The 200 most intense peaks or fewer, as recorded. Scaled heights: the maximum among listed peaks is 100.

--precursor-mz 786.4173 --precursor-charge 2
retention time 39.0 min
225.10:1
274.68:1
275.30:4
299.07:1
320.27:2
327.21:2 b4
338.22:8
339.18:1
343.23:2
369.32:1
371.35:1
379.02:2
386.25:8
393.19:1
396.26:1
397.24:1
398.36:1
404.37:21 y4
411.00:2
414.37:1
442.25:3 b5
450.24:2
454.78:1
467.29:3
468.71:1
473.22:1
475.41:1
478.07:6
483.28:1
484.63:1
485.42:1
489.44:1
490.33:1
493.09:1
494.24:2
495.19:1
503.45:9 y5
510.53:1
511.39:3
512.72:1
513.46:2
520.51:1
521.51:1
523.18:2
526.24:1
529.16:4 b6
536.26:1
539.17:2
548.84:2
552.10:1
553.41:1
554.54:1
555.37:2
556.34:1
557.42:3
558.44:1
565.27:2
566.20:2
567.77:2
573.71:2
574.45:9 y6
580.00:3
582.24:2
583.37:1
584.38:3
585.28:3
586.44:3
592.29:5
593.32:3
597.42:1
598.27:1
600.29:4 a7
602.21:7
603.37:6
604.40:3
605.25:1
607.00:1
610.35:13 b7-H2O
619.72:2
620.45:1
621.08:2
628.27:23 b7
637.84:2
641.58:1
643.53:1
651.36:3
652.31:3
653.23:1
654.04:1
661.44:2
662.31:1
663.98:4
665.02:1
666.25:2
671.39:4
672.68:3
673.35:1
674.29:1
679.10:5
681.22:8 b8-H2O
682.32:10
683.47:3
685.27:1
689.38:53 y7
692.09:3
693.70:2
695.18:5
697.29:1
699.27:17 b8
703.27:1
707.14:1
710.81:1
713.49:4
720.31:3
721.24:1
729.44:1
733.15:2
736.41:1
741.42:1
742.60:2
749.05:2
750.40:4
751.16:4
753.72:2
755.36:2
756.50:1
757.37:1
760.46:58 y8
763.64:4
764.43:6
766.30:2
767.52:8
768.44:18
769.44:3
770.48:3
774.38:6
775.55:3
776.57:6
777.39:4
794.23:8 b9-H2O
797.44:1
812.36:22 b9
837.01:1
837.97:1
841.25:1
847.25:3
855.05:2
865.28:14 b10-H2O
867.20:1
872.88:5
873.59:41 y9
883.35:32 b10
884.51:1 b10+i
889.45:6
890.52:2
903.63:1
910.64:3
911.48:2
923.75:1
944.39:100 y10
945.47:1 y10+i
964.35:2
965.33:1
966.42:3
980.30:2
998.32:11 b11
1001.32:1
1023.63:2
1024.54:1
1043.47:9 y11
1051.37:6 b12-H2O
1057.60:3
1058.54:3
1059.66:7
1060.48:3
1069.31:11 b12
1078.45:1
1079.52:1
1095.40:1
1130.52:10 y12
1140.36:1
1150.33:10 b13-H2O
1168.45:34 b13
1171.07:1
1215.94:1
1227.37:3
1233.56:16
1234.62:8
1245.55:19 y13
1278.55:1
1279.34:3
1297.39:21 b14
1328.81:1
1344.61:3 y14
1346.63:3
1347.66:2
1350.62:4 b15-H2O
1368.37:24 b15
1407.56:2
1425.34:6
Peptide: GGLVDSVALADAVEAGK, near certain, 99%
Theoretical neutral mass: 1570.8203 Da
Bonds covered: 13 of 16
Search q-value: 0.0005
Protein match: D-lactate dehydrogenase (ldhA, A0A136WBX3)
Position in protein: 232-248
Species: Anaerotignum neopropionicum
Neutral mass: 1570.820 Da

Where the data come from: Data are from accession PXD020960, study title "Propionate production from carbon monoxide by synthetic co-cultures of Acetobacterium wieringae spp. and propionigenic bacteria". The study covers Acetobacterium wieringae and Anaerotignum neopropionicum DSM 3847. Cell pellets lysed in SDS buffer with sonication; 60 µg protein run shortly on SDS-PAGE, lane cut into four slices, reduced, alkylated, in-gel trypsin digested, C18 cleanup; nanoLC C18 reversed phase, LTQ-Orbitrap XL positive mode, data-dependent CID MS/MS, label-free quantitation. Sample details: strain: Acetobacterium wieringae strain JM + Anaerotignum neopropionicum DSM 3847; material: cell pellet; treatment: carbon monoxide with 20 mM acetate; medium: basal medium with 1 mM formate, 0.1 g/L yeast extract, 20 mM acetate, CO/N2/CO2 (50:30:20) headspace; time: day 15; extract: SDS lysate, in-gel trypsin digest; fraction: gel slice 3. The enzyme used for digestion was trypsin. Fragmentation | CID. Fragment m/z values are accurate only to about 0.5.